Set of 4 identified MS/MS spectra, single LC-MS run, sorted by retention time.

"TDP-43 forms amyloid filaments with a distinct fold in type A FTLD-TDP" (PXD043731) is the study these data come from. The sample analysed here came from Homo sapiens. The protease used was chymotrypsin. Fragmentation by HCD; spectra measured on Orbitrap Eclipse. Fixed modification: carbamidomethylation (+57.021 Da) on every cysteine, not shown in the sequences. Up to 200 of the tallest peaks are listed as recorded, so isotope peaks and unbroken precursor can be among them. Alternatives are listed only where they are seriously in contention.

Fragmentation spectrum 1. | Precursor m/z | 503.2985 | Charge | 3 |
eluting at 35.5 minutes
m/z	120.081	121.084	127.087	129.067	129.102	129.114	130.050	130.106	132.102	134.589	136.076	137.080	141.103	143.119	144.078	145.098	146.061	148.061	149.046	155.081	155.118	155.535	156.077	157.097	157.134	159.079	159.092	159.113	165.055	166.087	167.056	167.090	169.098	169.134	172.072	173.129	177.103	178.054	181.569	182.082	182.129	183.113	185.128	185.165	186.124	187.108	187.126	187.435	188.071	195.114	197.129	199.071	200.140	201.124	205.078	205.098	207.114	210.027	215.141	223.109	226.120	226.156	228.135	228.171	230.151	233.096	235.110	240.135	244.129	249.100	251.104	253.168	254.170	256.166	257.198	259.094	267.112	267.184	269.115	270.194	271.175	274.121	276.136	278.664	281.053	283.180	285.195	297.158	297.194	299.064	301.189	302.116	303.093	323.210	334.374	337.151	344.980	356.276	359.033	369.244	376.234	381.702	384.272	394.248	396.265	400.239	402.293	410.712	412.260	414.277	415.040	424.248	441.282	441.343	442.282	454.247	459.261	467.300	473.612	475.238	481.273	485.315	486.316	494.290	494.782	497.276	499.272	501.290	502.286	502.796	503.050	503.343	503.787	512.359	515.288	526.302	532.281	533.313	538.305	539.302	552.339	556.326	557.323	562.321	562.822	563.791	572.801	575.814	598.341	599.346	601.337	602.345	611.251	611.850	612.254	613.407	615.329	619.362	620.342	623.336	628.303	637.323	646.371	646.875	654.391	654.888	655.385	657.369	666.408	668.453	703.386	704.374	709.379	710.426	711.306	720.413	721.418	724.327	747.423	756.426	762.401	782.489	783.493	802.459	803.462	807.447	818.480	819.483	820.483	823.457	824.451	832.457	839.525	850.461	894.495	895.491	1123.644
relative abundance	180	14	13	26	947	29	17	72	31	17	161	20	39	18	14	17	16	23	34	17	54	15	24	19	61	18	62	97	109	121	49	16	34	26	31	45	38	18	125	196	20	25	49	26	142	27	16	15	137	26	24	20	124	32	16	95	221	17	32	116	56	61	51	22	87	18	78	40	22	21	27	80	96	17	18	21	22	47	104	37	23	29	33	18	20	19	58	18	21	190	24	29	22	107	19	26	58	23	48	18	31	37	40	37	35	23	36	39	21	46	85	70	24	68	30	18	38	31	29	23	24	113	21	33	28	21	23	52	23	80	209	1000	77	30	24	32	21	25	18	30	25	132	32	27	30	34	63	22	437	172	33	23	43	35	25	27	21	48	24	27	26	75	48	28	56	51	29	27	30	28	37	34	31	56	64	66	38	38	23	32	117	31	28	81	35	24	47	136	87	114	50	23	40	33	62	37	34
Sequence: AKAITKAPQPPKAW selected as M+1
Certainty: very high
Intensity explained: 16%; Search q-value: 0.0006
Interpreted peaks: b3-H2O++ 127.087; Imm-W 159.092; b2-H2O 182.129; b2-NH3 183.113; b2 200.140; y1 205.098; b3-H2O 253.168; b3 271.175; y2 276.136; b4 384.272; b5-H2O 467.300; b5 485.315; b5 isotope 486.316; y4 501.290; b11++ 552.339; y10++ 562.321; y10++ isotope 562.822; y5 598.341; y5 isotope 599.346; b6 613.407; y12++ 654.391; y12++ isotope 654.888; y12++ 2nd isotope 655.385; y6-NH3 709.379; y7 823.457; y8 894.495; y8 isotope 895.491; y10 1123.644

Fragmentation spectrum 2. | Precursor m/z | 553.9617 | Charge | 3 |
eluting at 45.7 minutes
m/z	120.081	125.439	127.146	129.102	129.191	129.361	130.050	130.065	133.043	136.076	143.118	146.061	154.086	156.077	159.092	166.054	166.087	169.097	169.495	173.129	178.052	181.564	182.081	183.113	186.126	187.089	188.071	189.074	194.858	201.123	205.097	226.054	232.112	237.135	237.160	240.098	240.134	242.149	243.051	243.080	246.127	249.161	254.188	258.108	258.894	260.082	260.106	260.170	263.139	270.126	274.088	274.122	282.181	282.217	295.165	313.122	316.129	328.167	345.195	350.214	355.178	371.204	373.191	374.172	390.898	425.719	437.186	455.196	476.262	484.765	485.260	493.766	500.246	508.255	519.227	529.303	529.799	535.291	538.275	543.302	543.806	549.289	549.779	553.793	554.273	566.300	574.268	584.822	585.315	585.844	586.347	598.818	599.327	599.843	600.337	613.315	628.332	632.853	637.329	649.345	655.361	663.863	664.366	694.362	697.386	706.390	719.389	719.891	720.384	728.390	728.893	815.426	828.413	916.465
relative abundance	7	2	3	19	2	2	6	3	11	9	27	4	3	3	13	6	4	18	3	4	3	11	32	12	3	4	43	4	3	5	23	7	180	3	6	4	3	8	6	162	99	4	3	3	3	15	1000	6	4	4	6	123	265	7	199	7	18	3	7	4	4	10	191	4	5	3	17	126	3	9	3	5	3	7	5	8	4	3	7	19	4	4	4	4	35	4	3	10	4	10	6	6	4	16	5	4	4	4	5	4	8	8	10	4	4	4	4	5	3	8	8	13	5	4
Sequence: RVDEKTKEVIQEW
Certainty: high
Mass error: +0.3 ppm; Intensity explained: 6%; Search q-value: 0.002
Interpreted peaks: b2-NH3++ 120.081; Imm-W 159.092; y1 205.097; y2-H2O 316.129; b3 371.204; b8-H2O++ 484.765; b8-NH3++ 485.260; b8++ 493.766; b4 500.246; y8-NH3++ 508.255; b9++ 543.302; b9++ isotope 543.806; b10++ 599.843; b5 628.332; b11-NH3++ 655.361; b11++ 663.863; b11++ isotope 664.366; b12-H2O++ 719.389; b12-NH3++ 719.891; b12++ 728.390; b12++ isotope 728.893

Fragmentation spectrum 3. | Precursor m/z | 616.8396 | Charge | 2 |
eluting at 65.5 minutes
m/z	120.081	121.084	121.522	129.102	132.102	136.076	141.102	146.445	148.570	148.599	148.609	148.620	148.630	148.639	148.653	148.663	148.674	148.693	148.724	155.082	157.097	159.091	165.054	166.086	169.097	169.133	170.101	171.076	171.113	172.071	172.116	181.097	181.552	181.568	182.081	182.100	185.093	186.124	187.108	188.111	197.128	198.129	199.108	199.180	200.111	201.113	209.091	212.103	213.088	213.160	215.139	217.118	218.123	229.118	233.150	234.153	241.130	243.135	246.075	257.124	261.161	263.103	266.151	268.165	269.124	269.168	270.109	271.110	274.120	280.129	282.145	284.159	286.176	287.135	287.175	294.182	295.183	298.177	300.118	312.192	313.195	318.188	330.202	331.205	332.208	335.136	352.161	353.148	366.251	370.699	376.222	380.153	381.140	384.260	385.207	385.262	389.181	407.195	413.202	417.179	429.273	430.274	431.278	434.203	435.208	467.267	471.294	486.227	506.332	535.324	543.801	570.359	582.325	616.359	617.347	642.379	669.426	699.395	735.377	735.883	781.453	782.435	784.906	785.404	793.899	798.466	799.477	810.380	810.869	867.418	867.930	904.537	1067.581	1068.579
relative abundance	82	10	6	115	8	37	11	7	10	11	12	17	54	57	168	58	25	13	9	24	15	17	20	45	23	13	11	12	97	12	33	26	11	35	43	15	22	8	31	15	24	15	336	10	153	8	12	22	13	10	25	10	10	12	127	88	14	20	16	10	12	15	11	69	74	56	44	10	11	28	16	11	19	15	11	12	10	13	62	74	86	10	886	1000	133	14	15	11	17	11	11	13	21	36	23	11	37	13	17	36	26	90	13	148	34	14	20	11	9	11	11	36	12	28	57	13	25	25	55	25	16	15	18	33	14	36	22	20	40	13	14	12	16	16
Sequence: GVKVSVVEPGNF selected as M+1
Certainty: high
Intensity explained: 13%; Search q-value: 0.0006
Interpreted peaks: Imm-F 120.081; Imm-F isotope 121.084; a2 129.102; b2 157.097; y1 166.086; y2-NH3 263.103; b3-NH3 268.165; y2 280.129; b4-H2O 366.251; b4 384.260; b4 isotope 385.262; y4-NH3 417.179; y4 434.203; y4 isotope 435.208; b5 471.294; b6 570.359; b7 669.426; b8-NH3 781.453; b8 798.466

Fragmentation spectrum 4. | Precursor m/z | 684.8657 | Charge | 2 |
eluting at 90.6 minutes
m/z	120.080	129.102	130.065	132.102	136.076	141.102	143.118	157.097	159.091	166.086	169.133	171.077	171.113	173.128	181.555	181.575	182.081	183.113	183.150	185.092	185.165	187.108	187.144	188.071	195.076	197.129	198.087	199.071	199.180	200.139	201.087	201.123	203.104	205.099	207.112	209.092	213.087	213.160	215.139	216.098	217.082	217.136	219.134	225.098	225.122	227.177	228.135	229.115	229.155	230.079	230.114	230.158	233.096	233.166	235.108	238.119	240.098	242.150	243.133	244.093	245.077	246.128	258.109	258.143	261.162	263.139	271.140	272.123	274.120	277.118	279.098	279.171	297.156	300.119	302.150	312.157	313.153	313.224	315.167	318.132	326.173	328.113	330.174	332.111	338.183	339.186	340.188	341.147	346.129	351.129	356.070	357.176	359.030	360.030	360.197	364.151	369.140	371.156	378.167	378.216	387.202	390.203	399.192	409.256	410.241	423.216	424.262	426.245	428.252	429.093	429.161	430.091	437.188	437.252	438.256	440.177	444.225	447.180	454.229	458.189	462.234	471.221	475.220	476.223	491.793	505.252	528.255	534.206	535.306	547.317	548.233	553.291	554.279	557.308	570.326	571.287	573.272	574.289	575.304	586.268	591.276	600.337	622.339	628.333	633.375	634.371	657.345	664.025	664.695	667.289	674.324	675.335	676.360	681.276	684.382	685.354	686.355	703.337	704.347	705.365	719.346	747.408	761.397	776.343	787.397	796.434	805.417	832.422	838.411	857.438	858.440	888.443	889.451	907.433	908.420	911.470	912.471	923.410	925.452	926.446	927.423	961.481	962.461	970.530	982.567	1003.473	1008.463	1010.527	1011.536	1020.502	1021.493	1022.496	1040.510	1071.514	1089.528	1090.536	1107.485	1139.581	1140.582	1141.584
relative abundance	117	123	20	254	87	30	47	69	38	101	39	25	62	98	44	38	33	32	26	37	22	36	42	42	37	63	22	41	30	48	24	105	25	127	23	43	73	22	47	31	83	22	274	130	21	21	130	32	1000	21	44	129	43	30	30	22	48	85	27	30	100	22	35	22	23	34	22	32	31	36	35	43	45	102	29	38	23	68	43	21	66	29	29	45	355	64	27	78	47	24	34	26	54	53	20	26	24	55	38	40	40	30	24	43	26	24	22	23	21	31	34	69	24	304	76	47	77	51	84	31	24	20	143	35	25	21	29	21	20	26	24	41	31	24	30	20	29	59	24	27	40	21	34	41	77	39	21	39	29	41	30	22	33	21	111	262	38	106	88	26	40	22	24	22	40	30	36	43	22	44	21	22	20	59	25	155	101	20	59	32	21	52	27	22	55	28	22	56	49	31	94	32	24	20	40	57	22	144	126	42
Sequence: SHLVPVYDVEPL selected as M+1
Certainty: very high
Intensity explained: 33%; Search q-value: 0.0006
Interpreted peaks: y1 132.102; Imm-Y 136.076; b2 225.098; y2 229.155; y2 isotope 230.158; int. VEP 326.173; b3 338.183; b3 isotope 339.186; y3-H2O 340.188; int. VYD 378.167; a4 409.256; b4 437.252; b4 isotope 438.256; int. PVYD 475.220; int. PVYD isotope 476.223; y5-H2O 554.279; int. PVYDV 574.289; b6 633.375; b7 796.434; b8 911.470; b8 isotope 912.471; b9 1010.527; b9 isotope 1011.536; b10 1139.581; b10 isotope 1140.582; b10 2nd isotope 1141.584